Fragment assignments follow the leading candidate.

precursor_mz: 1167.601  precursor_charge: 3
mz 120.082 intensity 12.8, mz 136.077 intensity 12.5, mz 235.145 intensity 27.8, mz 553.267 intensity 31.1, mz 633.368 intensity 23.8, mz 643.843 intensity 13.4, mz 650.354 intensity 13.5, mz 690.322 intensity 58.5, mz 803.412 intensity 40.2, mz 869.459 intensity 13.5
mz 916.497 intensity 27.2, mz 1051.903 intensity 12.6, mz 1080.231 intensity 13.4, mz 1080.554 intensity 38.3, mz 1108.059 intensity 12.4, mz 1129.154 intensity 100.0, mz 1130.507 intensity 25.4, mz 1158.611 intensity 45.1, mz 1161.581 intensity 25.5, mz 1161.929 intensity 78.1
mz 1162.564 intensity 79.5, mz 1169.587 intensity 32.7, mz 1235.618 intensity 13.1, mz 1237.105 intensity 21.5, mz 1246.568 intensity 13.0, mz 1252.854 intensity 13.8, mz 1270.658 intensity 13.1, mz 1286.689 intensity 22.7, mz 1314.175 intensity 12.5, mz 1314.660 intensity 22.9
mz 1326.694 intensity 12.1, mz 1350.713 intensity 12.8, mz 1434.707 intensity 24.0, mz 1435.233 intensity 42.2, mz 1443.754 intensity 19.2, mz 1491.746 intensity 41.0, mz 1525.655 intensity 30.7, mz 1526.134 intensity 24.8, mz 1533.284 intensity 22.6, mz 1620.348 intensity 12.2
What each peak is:
  553.267 y4
  690.322 y5
  803.412 y6
  916.497 y7
  1158.611 y9
  1286.689 y10
  643.843 y10 2+
  1434.707 y24 2+
  633.368 b6
  1108.059 b20 2+
  1443.754 b13-H2O
  235.145 a2
  1161.581 parent-H2O 3+
  1161.929 parent-NH3 3+
  120.082 immonium F
  136.077 immonium Y
Possible peptides:
* VYSGILNQSEIKEDTSFFGVQEIIIHDQYK, probability 0.60

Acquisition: The sample comes from Homo sapiens. The proteins had been digested by trypsin. Which fragmentation method? HCD.